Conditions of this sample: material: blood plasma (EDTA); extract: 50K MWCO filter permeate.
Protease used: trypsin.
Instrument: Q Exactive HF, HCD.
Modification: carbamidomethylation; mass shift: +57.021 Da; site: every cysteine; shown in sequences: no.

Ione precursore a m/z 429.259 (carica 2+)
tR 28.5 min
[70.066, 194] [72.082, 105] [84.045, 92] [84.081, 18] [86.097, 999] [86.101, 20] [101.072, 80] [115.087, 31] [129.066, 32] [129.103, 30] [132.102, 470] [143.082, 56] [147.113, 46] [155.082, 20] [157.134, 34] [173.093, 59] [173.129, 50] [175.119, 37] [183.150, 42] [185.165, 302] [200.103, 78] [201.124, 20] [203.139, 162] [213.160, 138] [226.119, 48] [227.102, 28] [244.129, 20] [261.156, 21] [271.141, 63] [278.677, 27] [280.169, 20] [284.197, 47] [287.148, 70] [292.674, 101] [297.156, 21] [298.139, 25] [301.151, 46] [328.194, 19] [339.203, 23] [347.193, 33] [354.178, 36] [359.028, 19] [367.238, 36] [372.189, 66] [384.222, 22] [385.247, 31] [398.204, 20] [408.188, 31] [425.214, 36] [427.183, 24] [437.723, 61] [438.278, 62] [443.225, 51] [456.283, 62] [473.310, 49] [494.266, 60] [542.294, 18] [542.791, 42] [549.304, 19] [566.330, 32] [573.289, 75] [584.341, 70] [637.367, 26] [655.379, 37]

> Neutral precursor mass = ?
The calculation (m/z − 1.00728) × 2 returns 856.503 Da.

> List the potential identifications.
LVATAQAAL (99%)

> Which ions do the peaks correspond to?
{"132.10": "y1", "203.14": "y2", "213.16": "b2", "284.20": "b3", "385.25": "b4", "456.28": "b5", "584.34": "b6", "655.38": "b7", "384.22": "y4-18", "367.24": "b4-18", "566.33": "b6-18", "637.37": "b7-18", "185.17": "a2", "115.09": "int AA-28", "143.08": "int AA", "155.08": "int AT-18", "173.09": "int AT", "200.10": "int AQ", "226.12": "int ATA-18", "244.13": "int ATA", "271.14": "int AQA", "301.15": "int TAQ", "372.19": "int ATAQ", "72.08": "imm V", "84.05": "imm Q-17", "86.10": "imm L/I", "101.07": "imm Q"}

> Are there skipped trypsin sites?
Count: 0.

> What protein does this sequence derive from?
Albumin (ALB, A0A384C9B0, Ursus maritimus), residues 599 to 607 (not unique: other genes encoding it, 1).